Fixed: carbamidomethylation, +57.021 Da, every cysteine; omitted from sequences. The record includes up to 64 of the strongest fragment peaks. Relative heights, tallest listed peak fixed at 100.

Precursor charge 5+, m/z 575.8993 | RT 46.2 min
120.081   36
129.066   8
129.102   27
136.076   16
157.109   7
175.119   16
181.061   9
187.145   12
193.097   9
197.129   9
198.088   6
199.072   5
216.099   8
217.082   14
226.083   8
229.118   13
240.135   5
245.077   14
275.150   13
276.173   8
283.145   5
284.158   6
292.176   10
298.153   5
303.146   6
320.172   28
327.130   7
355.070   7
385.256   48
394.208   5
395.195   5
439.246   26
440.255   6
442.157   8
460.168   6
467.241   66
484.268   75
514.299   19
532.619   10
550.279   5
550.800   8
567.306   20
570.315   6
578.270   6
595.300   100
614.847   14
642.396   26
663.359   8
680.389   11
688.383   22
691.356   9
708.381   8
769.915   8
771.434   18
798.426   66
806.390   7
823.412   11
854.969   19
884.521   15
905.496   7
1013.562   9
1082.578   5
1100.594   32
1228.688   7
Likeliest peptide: RYFQLDENTIGYFKSELEKEPLR
Probability correct: 99%
Elemental formula: C131H199N33O40; Error: +1.7 ppm; From protein: Pleckstrin homology domain-containing family A member 1 (PLEKHA1, Q9HB21); Protein positions: 211-233; Measured neutral mass: 2874.460 Da
Matched peaks: y_1 (175.119), y_3 (385.256), y_4 (514.299), y_5 (642.396), y_6 (771.434), y_7 (884.521), y_8 (1013.562), y_9 (1100.594), y_9(2+) (550.800), y_10 (1228.688), y_10(2+) (614.847), y_11(2+) (688.383), y_12(2+) (769.915), y_13(2+) (798.426), y_13(3+) (532.619), y_14(2+) (854.969), y_14(3+) (570.315), y_15(2+) (905.496), b_2 (320.172), b_3 (467.241), b_4 (595.300), b_4(2+) (298.153), b_5 (708.381), b_6 (823.412), y_1-H2O (157.109), y_9-H2O (1082.578), b_2-NH3 (303.146), b_4-NH3 (578.270), b_5-NH3 (691.356), b_6-NH3 (806.390), a_2 (292.176), a_3 (439.246), a_4 (567.306), a_5 (680.389), NT-H2O internal (198.088), SE-H2O internal (199.072), NT internal (216.099), SE internal (217.082), LD internal (229.118), DE internal (245.077), FK internal (276.173), DENT internal (460.168), F immonium (120.081), Y immonium (136.076)

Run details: Material from Homo sapiens was analysed. Digestion of the proteins employed trypsin. The fragments were produced by HCD.